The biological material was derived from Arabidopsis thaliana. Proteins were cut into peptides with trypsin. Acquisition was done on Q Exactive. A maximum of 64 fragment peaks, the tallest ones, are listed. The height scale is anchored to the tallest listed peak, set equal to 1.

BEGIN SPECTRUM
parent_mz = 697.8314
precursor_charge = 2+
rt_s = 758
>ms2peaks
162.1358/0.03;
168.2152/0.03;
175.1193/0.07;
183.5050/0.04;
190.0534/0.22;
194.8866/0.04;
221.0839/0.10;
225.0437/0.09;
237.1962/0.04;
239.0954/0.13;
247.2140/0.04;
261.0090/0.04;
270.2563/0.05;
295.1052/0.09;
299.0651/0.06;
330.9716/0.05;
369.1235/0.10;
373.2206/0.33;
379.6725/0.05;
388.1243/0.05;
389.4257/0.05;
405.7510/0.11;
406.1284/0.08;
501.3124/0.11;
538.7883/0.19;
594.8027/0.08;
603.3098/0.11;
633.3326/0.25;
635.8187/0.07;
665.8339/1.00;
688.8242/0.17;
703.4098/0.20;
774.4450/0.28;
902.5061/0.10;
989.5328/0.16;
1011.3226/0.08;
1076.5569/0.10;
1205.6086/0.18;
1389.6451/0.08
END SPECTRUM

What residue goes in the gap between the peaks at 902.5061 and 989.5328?
The observed gap, 87.0267, agrees with the residue mass of serine (S), 87.0320.

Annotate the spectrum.
175.1193: y1 +R, 373.2206: y3 +PT, 501.3124: y4 +K, 703.4098: y6 +TT, 774.4450: y7 +A, 902.5061: y8 +Q, 989.5328: y9 +S, 538.7883: y10^2+ +S, 1205.6086: y11 +E, 603.3098: y11^2+, 190.0534: b1 +(ac)-M(ox), 406.1284: b3 +ES, 594.8027: y11-17^2+, 665.8339: p-64^2+, 688.8242: p-18^2+

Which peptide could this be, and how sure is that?
(ac)-M(ox)ESSQATTKPTR
Posterior probability: 99%

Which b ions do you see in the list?
b1 and b3.